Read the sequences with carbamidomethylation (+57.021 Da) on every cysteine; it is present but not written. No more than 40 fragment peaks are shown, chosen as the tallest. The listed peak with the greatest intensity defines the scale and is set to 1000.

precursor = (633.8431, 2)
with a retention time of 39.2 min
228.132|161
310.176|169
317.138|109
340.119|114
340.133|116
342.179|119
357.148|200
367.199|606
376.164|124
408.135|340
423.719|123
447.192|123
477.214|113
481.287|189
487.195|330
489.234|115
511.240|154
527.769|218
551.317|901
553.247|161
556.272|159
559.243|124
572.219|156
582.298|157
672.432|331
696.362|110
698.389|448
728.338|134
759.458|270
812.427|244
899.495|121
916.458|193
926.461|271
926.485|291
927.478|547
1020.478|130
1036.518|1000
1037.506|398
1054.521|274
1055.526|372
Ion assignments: [(310.18, "y2"), (342.18, "internal-VQN"), (367.20, "y3"), (376.16, "internal-NNF"), (527.77, "y9++"), (551.32, "y5"), (698.39, "y6"), (812.43, "y7"), (926.49, "y8"), (1037.51, "y9-NH3"), (1054.52, "y9")]
Best match: LVQNNFALGYK
Match probability: 99%
Modifications: none; Share of listed intensity explained: 37%; Precursor neutral mass: 1265.672 Da

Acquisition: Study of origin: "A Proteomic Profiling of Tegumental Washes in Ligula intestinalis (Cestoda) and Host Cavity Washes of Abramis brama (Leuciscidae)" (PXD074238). The study characterises the host–parasite interface between Ligula intestinalis plerocercoids and their fish host, the common bream. Proteomes of tegumental washes from the parasite surface and of body cavity washes from infected and uninfected bream were compared, with each sample run in duplicate. Sample details: extract: PBS wash with protease inhibitors. Protein cleavage by trypsin. Analysis was carried out on timsTOF Pro.